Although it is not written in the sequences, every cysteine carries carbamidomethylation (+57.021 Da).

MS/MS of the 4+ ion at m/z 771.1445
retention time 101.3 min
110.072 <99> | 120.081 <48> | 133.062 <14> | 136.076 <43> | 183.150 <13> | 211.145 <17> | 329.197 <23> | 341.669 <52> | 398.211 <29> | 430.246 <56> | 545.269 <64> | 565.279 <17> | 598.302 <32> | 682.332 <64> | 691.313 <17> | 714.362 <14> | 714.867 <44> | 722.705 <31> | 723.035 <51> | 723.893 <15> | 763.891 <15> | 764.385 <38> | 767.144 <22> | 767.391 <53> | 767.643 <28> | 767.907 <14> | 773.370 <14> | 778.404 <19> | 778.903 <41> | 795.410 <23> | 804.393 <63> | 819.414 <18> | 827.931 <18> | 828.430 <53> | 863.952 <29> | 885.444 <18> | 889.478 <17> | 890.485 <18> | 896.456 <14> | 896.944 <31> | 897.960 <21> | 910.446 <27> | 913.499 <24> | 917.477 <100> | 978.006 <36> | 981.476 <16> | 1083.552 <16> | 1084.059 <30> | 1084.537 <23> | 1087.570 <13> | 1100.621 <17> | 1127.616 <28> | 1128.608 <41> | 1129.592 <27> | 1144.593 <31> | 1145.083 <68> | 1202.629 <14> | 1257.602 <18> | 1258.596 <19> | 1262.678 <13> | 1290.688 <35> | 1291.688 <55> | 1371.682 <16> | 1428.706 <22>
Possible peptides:
#1 EREEFLIPIYHQ[Deamidated]VAVQFADLHDTPGR 55%
#2 EREEFLIPIYHQVAVQ[Deamidated]FADLHDTPGR 15%
#3 none of these 30%
Precursor neutral mass: 3080.549 Da
Annotation under the best match: 917.477 = b7, 110.072 = immonium H, 545.269 = y5, 682.332 = y6, 804.393 = b6, 430.246 = y4, 1291.688 = b10+i, 828.430 = b13^2, 341.669 = y6^2, 120.081 = immonium F, 136.076 = immonium Y, 778.903 = b12^2, 1290.688 = b10, 863.952 = b14^2, 398.211 = y7^2, 1127.616 = b9, 910.446 = y8, 913.499 = b15^2, 329.197 = y3, 795.410 = y7, 778.404 = y7-NH3, 827.931 = y15^2, 890.485 = a7+i, 819.414 = b13-H2O^2, 889.478 = a7, 211.145 = internal IP, 691.313 = b5, 981.476 = y9, 896.456 = y16^2, 714.362 = b11^2, 183.150 = internal IP-CO, 1262.678 = a10

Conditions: The material is from Homo sapiens. Conditions of this sample: material: RNA pull-down eluate; treatment: bait: biotinylated antisense HILPS RNA (control). The digestion used trypsin. For these measurements the instrument was Q Exactive and fragmentation was done by HCD.